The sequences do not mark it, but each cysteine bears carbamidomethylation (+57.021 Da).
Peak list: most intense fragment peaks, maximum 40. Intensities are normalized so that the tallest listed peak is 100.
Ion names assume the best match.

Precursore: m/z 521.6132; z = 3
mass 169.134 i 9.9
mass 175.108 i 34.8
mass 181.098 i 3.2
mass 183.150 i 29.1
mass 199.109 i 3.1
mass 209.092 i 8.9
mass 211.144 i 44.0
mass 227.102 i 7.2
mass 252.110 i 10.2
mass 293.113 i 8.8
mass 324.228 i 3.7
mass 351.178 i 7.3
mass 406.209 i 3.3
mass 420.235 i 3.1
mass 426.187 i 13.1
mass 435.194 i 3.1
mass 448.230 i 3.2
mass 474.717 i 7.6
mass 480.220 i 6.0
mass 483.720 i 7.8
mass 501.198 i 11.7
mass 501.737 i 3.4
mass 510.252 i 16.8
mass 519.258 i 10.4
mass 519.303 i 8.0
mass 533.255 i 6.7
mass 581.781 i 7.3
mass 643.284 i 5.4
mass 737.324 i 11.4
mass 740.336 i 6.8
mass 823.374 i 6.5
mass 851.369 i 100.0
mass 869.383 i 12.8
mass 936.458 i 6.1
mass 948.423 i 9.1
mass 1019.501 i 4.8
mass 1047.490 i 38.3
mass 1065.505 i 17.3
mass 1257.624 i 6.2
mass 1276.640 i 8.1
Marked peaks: y2 175.108 | internal PL-CO 183.150 | a2 199.109 | b2-H2O 209.092 | internal PL 211.144 | b2 227.102 | internal HN 252.110 | internal YE 293.113 | internal PLI 324.228 | internal VHN 351.178 | b7-H2O²⁺ 426.187 | b7²⁺ 435.194 | internal VHNP 448.230 | b8-H2O²⁺ 474.717 | internal EVHN 480.220 | b8²⁺ 483.720 | b4-H2O 501.198 | b9²⁺ 533.255 | b10²⁺ 581.781 | b6-H2O 737.324 | internal PYEVHN 740.336 | b7-H2O 851.369 | b7 869.383 | b8-H2O 948.423 | b9-H2O 1047.490 | b9 1065.505 | b11-H2O 1257.624
Match: EPYEVHNPVPLIVG [fairly confident, 90%]
Calculated monoisotopic mass: 1561.8140 Da | Mass error: +2.4 ppm | Share of listed intensity explained: 83% | Bonds covered: 6 of 13

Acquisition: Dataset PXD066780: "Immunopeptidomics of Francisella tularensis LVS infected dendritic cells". Which protease was used? None; the peptides were measured undigested. Tandem mass spectra were obtained on Q Exactive.